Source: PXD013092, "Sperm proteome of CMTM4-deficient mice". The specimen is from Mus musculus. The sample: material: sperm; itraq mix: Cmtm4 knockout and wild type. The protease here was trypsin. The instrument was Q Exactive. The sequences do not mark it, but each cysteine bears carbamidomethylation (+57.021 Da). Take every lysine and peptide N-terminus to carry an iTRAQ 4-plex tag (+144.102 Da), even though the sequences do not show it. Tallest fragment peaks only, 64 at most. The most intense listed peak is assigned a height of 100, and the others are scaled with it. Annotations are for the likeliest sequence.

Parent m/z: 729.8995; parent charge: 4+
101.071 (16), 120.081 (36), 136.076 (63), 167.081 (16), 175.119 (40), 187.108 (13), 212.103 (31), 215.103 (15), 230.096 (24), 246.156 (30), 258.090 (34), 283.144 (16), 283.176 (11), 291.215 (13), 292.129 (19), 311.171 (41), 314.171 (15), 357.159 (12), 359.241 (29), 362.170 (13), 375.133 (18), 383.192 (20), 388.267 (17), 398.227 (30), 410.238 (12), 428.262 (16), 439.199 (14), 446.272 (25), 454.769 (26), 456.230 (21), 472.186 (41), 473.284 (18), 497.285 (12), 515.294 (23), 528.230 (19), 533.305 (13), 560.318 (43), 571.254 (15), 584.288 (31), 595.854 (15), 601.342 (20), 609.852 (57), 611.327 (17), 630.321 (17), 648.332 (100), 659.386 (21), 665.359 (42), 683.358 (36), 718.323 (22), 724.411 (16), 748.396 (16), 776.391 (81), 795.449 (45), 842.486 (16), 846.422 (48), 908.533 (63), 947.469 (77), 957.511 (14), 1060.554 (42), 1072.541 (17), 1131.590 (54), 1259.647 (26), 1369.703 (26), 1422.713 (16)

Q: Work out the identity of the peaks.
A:
175.119  y1 +R
473.284  y4 +AIN
601.342  y5 +Q
842.486  y7 +IQ
957.511  y8 +D
1072.541  y9 +D
1369.703  y12 +PSL
246.156  b1 +T
611.327  b4 +EVH
724.411  b5 +L
795.449  b6 +A
398.227  b6^2
908.533  b7 +I
454.769  b7^2
560.318  b9^2 +PN
609.852  b10^2 +V
659.386  b11^2 +V
446.272  a3
311.171  internal PNV
410.238  internal PNVV
528.230  internal PSLDD
101.071  Q immonium

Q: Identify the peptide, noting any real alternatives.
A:
1. TEVHLAIPNVVMVPSLDDIQQAINR - 99%

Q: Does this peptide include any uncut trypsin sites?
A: It has none.

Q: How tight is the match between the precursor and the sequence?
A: Referenced to the computed m/z of 729.8988, the error is +1.0 ppm.

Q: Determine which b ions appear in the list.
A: b1, b4, b5, b6, b7, b9, b10 and b11.